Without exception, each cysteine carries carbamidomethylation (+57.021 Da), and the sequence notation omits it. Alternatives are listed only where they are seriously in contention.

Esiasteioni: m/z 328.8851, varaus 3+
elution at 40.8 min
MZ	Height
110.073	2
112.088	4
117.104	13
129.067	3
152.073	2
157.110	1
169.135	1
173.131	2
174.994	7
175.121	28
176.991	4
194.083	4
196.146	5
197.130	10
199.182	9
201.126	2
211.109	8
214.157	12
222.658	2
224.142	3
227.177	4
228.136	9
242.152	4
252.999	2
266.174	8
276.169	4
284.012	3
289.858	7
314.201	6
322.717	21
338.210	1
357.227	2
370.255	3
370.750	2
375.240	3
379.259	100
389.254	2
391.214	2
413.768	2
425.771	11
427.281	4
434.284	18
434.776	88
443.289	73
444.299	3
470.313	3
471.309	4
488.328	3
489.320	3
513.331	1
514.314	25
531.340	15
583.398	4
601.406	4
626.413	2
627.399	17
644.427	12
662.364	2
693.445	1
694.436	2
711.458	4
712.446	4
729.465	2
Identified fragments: 175.121 y1 | 222.658 y3^2 | 531.340 y4 | 266.174 y4^2 | 644.427 y5 | 322.717 y5^2 | 379.259 y6^2 | 443.289 y7^2 | 228.136 b2 | 157.110 y1-H2O | 427.281 y3-NH3 | 513.331 y4-H2O | 514.314 y4-NH3 | 626.413 y5-H2O | 627.399 y5-NH3 | 314.201 y5-NH3^2 | 370.255 y6-H2O^2 | 370.750 y6-NH3^2 | 434.284 y7-H2O^2 | 434.776 y7-NH3^2 | 211.109 b2-NH3 | 173.131 int LS-CO | 199.182 int LL-CO | 201.126 int LS | 214.157 int QL-CO | 227.177 int LL | 242.152 int QL | 357.227 int SIR | 470.313 int LSIR | 112.088 immonium R-NH3
ID: VQLLSIRR
Probability: 0.70
Next best: VQILSLRR 0.30

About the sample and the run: Taxon: Homo sapiens. The enzyme used for digestion was trypsin. Dissociation method: HCD.